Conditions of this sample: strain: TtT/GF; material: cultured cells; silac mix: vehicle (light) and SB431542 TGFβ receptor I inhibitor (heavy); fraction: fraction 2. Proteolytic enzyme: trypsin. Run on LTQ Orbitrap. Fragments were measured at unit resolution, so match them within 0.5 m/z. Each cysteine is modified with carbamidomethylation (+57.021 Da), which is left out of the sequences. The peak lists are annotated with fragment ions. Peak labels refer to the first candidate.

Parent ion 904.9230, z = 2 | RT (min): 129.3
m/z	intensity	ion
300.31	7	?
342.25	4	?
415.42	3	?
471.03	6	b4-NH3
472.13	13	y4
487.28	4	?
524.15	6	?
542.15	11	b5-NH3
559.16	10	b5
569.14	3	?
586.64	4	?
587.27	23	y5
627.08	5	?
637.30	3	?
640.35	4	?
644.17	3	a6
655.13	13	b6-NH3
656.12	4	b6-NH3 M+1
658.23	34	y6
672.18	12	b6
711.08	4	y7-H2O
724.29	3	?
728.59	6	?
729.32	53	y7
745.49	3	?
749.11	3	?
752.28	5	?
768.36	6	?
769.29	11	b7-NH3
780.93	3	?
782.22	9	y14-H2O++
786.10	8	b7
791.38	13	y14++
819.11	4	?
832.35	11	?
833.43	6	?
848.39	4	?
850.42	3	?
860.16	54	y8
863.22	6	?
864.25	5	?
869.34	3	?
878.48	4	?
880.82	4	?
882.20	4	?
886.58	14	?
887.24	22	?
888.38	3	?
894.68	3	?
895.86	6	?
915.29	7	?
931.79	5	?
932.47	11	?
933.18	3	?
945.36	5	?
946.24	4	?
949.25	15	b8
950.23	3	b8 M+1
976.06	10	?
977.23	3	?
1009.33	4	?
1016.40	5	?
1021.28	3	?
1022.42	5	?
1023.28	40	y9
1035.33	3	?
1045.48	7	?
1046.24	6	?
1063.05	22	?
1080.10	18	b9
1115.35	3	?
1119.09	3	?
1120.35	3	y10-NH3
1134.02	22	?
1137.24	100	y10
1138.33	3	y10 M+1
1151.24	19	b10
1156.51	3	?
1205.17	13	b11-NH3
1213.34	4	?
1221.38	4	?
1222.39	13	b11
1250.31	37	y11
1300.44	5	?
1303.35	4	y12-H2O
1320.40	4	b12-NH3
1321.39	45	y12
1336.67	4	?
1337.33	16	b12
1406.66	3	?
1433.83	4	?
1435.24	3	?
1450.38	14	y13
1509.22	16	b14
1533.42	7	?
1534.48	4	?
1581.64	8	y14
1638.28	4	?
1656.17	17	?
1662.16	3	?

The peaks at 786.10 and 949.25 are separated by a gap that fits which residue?
The peaks are 163.15 apart, matching tyrosine (Y) with residue mass 163.06.

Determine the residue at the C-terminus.
It is lysine (K).

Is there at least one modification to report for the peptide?
Yes, it carries a heavy SILAC label on K16.

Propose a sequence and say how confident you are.
LNMEAINYMAADGDFK(+6.02)
ID confidence: almost certain, 99%
Also possible: -